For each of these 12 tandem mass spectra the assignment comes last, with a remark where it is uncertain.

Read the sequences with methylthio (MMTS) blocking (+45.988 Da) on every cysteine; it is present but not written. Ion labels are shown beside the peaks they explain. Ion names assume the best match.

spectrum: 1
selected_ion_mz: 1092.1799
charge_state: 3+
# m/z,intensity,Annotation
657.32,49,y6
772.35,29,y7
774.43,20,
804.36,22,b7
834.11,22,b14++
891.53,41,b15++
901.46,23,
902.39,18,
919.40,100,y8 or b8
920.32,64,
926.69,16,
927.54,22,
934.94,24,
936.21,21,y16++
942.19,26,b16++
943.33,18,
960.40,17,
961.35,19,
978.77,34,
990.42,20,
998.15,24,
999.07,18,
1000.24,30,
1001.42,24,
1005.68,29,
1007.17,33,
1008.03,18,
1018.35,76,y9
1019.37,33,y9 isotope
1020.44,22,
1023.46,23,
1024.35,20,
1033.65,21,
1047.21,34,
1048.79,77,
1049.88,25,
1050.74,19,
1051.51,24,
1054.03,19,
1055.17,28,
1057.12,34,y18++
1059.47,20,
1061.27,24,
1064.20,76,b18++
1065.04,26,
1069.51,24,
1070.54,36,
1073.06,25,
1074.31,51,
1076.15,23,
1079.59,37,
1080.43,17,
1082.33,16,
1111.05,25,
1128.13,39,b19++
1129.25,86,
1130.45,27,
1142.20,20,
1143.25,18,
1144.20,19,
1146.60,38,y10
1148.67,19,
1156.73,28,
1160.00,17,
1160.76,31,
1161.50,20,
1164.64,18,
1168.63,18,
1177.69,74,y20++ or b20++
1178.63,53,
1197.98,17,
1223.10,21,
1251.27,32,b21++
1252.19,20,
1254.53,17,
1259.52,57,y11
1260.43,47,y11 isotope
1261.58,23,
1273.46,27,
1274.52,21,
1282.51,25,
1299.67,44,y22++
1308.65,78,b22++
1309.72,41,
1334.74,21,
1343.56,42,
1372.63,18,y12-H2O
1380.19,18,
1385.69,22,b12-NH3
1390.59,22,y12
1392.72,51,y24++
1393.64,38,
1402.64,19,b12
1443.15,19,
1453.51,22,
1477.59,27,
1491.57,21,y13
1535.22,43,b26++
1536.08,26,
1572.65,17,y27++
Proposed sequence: KMNDVSEDKLIEYTDTMLQVFDSNHDGK via the M+2 peak
Confidence: very strong
Monoisotopic mass: 3271.5013 Da
Protein: EF-hand domain-containing protein (BEMITA_LOCUS4677, A0A9P0F188)
Protein positions: 173-200
Observed mass: 3273.518 Da (M+2 peak)
Order taken from the database: M2-D4, V5-S6, D8-L10, I11-E12, Y13-T14, V20-F21, S23-D26, G27-K28

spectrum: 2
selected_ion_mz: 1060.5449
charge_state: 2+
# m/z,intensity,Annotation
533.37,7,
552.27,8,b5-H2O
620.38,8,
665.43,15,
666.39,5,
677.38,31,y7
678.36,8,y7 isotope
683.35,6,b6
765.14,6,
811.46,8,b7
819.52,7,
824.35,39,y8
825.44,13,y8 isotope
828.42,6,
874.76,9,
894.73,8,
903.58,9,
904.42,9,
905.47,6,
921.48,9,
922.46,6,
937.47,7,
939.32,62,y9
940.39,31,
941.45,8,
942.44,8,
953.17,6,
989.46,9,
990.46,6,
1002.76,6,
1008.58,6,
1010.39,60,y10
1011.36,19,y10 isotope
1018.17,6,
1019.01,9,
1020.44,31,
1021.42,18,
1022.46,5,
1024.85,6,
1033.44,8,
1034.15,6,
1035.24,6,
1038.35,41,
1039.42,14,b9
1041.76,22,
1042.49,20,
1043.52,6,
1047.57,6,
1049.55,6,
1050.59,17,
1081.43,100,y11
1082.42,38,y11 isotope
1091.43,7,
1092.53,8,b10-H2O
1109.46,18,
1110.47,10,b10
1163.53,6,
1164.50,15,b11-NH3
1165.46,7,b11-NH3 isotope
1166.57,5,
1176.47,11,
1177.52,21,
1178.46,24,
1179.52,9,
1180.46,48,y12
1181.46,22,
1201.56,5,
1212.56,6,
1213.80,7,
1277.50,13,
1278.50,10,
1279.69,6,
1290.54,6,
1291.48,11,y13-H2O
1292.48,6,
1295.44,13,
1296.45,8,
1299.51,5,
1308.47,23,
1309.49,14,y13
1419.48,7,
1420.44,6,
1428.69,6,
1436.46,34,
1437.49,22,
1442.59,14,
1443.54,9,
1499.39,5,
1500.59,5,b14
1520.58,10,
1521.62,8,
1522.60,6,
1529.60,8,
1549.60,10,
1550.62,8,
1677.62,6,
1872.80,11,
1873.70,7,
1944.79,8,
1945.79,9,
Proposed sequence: ELAQQIQQ[+0.9840]VAADFGSSTAVR
Confidence: weak
Alternatives: ELAQQIQQVAADFGSSTAVR via the M+1 peak (very weak); ELAQQIQ[+0.9840]QVAADFGSSTAVR (very weak)
The 1 Da shift has two readings: isotope or deamidation.
Protein: RNA helicase (BEMITA_LOCUS2128, A0A9P0C797)
Protein positions: 228-247
Observed mass: 2119.075 Da

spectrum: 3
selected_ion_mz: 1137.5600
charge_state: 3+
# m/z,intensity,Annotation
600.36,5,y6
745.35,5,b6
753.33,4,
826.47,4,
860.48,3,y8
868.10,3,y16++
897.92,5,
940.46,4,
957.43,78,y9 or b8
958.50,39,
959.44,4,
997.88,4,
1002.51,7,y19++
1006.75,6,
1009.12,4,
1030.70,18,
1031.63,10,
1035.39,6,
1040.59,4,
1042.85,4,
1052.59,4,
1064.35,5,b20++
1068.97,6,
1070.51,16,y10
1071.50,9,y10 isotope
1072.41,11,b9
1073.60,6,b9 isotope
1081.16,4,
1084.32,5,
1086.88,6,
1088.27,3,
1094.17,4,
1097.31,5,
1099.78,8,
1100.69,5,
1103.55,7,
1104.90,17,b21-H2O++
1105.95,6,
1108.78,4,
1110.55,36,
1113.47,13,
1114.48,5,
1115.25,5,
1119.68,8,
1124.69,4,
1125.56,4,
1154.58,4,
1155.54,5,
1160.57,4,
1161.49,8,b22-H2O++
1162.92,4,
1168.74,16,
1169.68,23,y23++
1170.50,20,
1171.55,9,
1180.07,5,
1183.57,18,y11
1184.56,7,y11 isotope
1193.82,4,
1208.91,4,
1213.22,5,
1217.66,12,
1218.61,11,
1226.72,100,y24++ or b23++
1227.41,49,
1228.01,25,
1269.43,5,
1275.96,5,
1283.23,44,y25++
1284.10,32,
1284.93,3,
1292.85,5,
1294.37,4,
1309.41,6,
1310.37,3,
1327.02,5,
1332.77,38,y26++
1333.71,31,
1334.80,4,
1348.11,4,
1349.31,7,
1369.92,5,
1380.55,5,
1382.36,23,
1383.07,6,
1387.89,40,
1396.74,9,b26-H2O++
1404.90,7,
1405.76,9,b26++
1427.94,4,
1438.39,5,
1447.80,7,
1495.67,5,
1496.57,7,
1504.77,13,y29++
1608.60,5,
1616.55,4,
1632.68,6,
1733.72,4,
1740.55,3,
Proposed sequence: WSQDEVVLDAGCGPGDVTHN[+0.9840]VLLPFLPDAAVK via the M+1 peak
Confidence: weak
Alternatives: WSQDEVVLDAGCGPGDVTHNVLLPFLPDAAVK via the M+2 peak (very weak)
The 1 Da shift has two readings: isotope or deamidation.
Protein: Juvenile hormone acid methyltransferase (BEMITA_LOCUS12602, A0A9P0AJP6)
Protein positions: 33-64
Observed mass: 3409.658 Da (M+1 peak)

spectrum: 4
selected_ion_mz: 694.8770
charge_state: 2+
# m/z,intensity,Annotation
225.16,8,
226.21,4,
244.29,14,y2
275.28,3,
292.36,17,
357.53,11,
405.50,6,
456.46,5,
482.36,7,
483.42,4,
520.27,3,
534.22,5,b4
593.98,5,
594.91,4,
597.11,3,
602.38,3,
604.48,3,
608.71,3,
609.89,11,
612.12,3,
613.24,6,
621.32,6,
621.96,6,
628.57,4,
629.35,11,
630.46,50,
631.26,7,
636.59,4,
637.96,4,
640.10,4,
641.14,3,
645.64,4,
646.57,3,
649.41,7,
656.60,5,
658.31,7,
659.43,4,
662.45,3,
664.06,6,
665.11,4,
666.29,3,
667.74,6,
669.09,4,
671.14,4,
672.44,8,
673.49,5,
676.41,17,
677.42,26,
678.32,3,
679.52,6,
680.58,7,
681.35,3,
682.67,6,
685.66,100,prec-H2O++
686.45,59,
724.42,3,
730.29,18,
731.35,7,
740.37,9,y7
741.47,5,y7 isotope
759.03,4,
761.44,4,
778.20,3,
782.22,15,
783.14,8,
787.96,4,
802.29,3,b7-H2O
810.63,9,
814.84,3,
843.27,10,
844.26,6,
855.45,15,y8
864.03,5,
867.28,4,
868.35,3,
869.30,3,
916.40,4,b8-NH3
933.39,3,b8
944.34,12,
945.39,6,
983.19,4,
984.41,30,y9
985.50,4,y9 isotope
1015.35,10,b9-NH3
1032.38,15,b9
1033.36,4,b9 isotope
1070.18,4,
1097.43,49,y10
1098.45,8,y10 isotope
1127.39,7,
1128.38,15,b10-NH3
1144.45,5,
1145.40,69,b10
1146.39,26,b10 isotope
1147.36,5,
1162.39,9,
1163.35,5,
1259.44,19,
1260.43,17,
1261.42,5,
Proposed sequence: YQIEN[+0.9840]GNIVIPK
Confidence: strong
Alternatives: YQIENGN[+0.9840]IVIPK (very weak)
Too few site-determining ions to place the modification firmly.
Monoisotopic mass: 1387.7347 Da
Observed mass: 1387.739 Da
Order taken from the database: Y1-Q2, G6-I8, P11-K12

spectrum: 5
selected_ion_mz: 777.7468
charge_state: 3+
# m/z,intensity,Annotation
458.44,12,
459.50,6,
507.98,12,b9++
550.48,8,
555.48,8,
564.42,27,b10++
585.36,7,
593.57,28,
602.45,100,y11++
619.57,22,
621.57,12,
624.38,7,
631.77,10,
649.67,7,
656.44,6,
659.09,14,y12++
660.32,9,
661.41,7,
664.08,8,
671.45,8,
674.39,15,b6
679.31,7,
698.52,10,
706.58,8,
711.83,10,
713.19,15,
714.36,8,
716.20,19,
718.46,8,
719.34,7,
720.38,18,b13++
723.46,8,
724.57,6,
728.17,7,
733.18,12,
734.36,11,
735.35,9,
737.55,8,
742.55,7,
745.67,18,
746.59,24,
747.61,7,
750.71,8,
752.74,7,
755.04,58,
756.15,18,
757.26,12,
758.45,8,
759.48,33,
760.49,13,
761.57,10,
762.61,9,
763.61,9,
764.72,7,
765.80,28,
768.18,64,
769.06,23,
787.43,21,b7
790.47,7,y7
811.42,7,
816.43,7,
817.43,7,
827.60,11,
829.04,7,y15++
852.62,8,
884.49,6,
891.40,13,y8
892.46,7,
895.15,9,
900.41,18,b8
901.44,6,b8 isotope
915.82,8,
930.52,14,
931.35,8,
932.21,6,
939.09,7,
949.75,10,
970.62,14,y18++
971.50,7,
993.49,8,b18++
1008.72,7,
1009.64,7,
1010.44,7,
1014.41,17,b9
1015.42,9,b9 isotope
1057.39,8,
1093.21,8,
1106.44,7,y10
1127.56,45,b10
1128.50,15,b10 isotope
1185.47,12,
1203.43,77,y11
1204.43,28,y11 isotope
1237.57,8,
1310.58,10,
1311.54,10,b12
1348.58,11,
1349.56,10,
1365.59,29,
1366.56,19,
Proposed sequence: DKFPSVIINIPSQTENSDVVK via the M+1 peak
Confidence: very strong
Monoisotopic mass: 2329.2165 Da
Protein: K Homology domain-containing protein (BEMITA_LOCUS978, A0A9P0EW62)
Protein positions: 515-535
Observed mass: 2330.219 Da (M+1 peak)
Order taken from the database: D1-F3, P4-V6, E15-D18, V19-K21

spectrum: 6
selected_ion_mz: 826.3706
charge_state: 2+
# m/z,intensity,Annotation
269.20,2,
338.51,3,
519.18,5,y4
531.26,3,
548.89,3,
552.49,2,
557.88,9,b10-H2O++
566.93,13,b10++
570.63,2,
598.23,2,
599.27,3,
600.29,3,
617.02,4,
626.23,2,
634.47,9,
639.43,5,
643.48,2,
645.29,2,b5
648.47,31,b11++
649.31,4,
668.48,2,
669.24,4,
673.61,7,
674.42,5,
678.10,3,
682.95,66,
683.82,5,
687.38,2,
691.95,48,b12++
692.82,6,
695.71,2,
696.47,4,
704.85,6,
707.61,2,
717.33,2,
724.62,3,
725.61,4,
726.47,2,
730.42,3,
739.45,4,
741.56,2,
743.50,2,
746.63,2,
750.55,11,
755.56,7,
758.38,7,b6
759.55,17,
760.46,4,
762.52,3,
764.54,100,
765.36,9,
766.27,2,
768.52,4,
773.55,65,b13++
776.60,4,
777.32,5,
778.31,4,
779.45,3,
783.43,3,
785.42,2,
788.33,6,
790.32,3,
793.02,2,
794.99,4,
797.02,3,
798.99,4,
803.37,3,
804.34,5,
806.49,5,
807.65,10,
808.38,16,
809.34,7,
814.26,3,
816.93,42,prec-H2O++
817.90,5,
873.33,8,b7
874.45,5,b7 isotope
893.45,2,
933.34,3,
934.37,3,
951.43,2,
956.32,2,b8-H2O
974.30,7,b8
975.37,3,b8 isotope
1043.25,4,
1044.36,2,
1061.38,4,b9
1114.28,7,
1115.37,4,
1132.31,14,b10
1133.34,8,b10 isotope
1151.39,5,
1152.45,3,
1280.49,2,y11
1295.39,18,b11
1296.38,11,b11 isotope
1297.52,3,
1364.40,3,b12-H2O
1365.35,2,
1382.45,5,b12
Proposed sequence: IEQHHLDTSAYSYS via the M+1 peak
Confidence: very strong
Monoisotopic mass: 1649.7322 Da
Protein: Phenoloxidase-activating factor 2 (BEMITA_LOCUS2622, A0A9P0F0H0)
Protein positions: 406-419
Observed mass: 1650.727 Da (M+1 peak)
Order taken from the database: I1-Q3

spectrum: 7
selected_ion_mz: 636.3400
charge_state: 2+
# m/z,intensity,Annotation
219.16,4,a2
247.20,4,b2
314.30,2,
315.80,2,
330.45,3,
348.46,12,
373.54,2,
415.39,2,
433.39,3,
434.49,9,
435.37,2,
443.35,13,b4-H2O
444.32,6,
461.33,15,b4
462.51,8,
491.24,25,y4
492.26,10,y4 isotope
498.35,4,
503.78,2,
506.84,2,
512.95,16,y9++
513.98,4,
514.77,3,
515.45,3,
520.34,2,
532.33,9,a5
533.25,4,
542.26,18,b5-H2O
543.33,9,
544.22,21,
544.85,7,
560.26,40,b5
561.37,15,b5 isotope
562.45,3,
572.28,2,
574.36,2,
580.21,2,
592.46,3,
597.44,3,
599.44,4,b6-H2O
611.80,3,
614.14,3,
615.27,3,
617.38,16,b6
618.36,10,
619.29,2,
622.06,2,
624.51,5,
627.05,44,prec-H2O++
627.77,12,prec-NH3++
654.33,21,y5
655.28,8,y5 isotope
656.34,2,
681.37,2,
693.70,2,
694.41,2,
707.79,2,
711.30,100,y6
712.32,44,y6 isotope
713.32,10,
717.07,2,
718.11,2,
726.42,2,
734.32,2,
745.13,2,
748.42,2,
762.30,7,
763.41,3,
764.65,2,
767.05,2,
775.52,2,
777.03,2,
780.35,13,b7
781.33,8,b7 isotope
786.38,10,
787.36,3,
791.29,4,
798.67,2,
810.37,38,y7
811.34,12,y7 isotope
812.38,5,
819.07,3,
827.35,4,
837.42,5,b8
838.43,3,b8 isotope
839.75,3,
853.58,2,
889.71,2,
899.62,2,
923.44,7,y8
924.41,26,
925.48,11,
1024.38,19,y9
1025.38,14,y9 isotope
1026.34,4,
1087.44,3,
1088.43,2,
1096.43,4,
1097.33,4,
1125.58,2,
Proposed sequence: FVTLVGYGMQR via the M+1 peak
Confidence: very strong
Monoisotopic mass: 1269.6540 Da
Protein: Uncharacterized protein (BEMITA_LOCUS2461, A0A9P0G2N6)
Protein positions: 279-289
Observed mass: 1270.665 Da (M+1 peak)
Order taken from the database: F1-V2, M9-R11

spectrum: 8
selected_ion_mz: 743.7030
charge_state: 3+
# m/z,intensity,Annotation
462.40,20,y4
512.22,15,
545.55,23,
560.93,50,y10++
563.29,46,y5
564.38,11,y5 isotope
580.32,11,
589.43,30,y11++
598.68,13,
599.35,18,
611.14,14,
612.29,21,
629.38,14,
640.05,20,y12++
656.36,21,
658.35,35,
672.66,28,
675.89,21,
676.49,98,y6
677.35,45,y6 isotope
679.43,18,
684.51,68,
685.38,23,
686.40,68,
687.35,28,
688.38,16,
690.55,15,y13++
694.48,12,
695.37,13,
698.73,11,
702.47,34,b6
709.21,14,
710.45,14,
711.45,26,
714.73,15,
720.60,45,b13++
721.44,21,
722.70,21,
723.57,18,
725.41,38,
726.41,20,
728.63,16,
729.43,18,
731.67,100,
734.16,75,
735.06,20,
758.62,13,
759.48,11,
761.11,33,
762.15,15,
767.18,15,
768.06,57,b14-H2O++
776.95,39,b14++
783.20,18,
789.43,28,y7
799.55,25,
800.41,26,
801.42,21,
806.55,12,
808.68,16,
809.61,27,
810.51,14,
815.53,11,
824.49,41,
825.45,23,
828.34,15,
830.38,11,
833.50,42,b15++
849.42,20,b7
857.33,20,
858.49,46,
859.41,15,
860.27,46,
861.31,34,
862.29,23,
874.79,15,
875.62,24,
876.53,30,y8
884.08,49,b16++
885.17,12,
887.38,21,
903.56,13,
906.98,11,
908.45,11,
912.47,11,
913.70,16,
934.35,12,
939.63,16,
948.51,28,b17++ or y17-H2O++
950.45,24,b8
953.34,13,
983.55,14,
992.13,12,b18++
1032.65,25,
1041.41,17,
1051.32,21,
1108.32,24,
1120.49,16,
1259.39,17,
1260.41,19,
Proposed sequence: KGEEEEFTTGPFSILTESVK via the M+1 peak
Confidence: very strong
Monoisotopic mass: 2227.0896 Da
Protein: Small nuclear ribonucleoprotein Sm D2 (BEMITA_LOCUS9080, A0A9P0AEX8)
Protein positions: 7-26
Observed mass: 2228.087 Da (M+1 peak)
Order taken from the database: K1-E6, P11-F12, E17-S18, V19-K20

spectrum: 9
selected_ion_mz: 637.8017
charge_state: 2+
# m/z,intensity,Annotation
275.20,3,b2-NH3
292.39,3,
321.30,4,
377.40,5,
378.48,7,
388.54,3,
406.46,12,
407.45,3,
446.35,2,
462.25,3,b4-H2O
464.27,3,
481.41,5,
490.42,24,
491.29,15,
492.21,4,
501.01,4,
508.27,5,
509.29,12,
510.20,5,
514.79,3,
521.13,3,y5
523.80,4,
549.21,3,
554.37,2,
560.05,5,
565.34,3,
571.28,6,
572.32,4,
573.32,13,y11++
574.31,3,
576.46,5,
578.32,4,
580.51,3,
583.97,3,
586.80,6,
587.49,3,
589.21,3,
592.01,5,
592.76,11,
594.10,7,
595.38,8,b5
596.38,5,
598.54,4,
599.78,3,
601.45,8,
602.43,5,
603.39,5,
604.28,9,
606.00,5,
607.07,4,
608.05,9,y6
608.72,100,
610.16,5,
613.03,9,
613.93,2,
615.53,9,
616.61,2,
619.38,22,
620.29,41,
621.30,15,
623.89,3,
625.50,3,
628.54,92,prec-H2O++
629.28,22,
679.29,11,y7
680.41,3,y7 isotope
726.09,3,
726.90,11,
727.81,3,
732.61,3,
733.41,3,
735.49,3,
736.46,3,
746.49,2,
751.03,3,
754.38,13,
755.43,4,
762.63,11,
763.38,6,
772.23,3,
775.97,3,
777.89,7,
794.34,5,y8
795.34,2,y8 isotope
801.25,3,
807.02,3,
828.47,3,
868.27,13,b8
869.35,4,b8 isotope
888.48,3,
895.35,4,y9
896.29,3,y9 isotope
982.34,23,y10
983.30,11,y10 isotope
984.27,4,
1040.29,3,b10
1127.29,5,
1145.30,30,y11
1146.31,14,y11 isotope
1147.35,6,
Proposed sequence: KYSTDASDATSK via the M+1 peak
Confidence: very strong
Monoisotopic mass: 1272.5834 Da
Protein: Uncharacterized protein (BEMITA_LOCUS9048, A0A9P0G5E7)
Protein positions: 1174-1185
Observed mass: 1273.589 Da (M+1 peak)
Order taken from the database: A9-T10, S11-K12

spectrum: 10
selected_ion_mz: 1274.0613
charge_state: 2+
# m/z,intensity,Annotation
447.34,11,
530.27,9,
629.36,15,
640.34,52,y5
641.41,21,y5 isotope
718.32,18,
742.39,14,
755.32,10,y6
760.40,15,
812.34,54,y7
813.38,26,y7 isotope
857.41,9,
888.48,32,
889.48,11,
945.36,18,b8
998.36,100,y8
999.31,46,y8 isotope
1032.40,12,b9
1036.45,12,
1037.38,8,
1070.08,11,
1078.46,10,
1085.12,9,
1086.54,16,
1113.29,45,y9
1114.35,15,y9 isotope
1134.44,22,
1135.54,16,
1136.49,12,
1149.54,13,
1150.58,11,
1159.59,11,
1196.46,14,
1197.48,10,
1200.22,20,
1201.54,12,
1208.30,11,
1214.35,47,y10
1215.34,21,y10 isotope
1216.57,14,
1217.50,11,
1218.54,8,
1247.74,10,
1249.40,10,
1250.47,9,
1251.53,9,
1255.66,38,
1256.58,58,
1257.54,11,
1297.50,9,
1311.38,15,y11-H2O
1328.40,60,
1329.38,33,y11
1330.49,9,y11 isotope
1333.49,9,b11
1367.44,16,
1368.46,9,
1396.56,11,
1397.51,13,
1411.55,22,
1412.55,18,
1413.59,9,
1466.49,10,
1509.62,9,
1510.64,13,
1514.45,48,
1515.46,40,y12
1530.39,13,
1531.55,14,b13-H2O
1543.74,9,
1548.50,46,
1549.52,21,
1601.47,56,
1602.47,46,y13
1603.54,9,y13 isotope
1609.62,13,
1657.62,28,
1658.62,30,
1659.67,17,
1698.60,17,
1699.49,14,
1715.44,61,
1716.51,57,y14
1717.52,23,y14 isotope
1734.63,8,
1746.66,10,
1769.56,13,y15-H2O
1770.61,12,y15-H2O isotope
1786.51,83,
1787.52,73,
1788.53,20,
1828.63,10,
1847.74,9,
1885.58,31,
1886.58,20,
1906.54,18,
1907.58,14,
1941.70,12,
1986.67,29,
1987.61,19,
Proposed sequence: LPYWTVANSWN[+0.9840]TDWGDNGFFR
Confidence: moderate
Alternatives: LPYWTVANSWNTDWGDNGFFR via the M+1 peak (very weak)
The 1 Da shift has two readings: isotope or deamidation.
Protein: Peptidase C1A papain C-terminal domain-containing protein (BEMITA_LOCUS5448, A0A9P0F049)
Protein positions: 301-321
Observed mass: 2546.108 Da

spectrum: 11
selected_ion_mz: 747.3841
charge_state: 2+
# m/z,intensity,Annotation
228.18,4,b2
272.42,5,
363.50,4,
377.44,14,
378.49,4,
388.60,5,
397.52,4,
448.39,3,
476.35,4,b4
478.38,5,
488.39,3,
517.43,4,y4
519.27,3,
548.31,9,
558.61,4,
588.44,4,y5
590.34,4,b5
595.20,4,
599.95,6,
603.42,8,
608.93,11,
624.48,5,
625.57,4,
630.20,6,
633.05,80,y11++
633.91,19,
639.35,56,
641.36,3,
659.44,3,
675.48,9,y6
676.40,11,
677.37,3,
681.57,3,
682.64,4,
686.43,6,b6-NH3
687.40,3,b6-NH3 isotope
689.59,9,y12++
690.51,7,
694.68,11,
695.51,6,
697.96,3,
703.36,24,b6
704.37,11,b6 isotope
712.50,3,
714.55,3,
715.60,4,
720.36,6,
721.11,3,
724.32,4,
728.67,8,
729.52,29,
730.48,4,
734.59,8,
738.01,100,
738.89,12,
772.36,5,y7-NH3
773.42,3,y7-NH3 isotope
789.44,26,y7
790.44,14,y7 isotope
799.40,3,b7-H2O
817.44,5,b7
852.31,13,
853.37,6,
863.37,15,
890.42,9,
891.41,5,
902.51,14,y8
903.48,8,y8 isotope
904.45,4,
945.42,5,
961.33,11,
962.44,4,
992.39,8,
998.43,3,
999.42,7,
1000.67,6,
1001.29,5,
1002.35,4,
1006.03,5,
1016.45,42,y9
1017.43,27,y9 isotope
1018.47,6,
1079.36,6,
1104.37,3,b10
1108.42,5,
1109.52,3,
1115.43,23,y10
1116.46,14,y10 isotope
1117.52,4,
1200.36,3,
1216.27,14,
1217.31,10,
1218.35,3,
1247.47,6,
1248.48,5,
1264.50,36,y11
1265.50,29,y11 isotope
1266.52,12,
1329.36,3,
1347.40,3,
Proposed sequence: NICVNLNSAELKK via the M+2 peak
Confidence: very strong
Monoisotopic mass: 1490.7585 Da
Protein: Eukaryotic translation initiation factor 3 subunit J (BEMITA_LOCUS10201, A0A9P0AIS3)
Protein positions: 158-170
Observed mass: 1492.754 Da (M+2 peak)
Order taken from the database: L11-K13

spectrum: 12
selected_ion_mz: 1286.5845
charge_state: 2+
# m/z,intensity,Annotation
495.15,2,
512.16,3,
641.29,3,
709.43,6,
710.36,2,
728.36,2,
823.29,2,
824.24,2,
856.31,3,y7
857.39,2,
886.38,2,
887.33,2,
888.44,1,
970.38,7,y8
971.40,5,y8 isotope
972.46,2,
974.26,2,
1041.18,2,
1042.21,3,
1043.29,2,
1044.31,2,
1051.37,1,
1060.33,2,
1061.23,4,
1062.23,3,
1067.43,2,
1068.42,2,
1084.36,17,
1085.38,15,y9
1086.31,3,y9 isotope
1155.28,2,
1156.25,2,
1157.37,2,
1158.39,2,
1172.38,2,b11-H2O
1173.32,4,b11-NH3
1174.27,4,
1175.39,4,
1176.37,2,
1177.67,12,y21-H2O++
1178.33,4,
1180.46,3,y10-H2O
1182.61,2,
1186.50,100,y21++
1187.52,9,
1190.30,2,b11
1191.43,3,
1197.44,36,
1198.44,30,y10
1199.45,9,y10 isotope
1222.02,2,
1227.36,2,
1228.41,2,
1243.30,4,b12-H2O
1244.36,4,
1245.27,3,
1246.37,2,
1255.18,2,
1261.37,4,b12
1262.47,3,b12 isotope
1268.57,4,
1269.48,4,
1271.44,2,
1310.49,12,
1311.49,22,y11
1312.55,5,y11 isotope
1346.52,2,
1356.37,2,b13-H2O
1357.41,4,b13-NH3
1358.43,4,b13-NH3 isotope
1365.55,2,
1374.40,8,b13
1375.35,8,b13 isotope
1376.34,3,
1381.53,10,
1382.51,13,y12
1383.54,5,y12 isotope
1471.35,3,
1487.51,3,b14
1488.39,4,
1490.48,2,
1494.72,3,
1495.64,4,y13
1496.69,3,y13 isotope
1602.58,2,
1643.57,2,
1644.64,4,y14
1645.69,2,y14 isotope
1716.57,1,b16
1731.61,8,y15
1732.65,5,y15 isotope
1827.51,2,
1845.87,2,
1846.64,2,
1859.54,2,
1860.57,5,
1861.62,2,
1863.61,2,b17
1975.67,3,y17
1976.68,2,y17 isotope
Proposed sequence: EAPQGNDESCLAILN[+0.9840]NFYQDGVK
Confidence: moderate
Alternatives: EAPQGNDESCLAILNN[+0.9840]FYQDGVK (very weak)
Protein: C-type lectin domain-containing protein (BEMITA_LOCUS12155, A0A9P0AMA2)
Protein positions: 316-338
Observed mass: 2571.154 Da

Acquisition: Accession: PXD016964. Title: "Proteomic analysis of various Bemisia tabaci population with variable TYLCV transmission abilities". This one is from Bemisia tabaci. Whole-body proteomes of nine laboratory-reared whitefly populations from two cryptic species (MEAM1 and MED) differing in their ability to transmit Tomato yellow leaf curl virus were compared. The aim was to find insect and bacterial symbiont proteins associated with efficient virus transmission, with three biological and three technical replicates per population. Adults ground in liquid nitrogen, TCA-acetone precipitation, urea solubilisation, DTT reduction, MMTS blocking, trypsin digestion, SPE desalting; nanoLC C18 on LTQ Orbitrap Velos, top-10 DDA, triplicate injections with blanks. Conditions of this sample: material: whole adult insects; medium: cotton seedlings. Proteolytic enzyme: trypsin. Measured on LTQ Orbitrap Velos. Low-resolution MS/MS; allow 0.5 m/z on fragment masses.